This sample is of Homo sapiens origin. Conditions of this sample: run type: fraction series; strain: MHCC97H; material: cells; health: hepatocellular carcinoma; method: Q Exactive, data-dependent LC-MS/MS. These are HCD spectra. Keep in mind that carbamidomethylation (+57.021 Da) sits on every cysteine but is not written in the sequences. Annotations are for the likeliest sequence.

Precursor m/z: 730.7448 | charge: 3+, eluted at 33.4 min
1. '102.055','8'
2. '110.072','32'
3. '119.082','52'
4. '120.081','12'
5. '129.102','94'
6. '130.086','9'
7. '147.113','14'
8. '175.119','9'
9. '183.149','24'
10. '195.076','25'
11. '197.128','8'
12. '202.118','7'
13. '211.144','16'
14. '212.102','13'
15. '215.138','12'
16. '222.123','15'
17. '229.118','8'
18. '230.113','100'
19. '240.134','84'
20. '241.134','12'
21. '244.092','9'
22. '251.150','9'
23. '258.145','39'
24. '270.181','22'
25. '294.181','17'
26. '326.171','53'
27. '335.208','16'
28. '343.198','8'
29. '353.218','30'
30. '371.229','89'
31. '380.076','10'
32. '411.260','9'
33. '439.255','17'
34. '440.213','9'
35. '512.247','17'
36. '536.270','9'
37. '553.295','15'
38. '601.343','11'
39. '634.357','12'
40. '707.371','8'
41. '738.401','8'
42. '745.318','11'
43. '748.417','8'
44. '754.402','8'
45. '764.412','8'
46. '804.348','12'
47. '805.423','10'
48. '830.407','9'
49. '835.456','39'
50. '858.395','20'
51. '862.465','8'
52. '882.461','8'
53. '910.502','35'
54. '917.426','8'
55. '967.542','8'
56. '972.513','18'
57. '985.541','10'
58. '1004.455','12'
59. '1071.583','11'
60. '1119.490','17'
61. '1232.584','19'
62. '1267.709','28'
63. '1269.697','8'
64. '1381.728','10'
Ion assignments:
ion	m/z
y1	147.11
y2	294.18
y5	601.34
y6	738.40
y7	835.46
y8	972.51
y9	1071.58
y11	1267.71
y11++	634.36
y14++	805.42
y16++	910.50
b2	258.15
b3	371.23
y1-H2O	129.10
y1-NH3	130.09
b2-H2O	240.13
b3-H2O	353.22
a1	102.06
internal PLD	326.17
internal LPLD	439.26
internal DINP	440.21
internal PLDIN	553.30
immonium H	110.07
immonium F	120.08
Likeliest peptide: EKLPLDINPVVHPHGHIFK (99%)
Molecular formula: C103H160N28O25
Calculated monoisotopic mass: 2189.2109 Da
Precursor error: +0.7 ppm
Protein: Tubulin--tyrosine ligase-like protein 12 (TTLL12, Q14166)
Precursor neutral mass: 2189.213 Da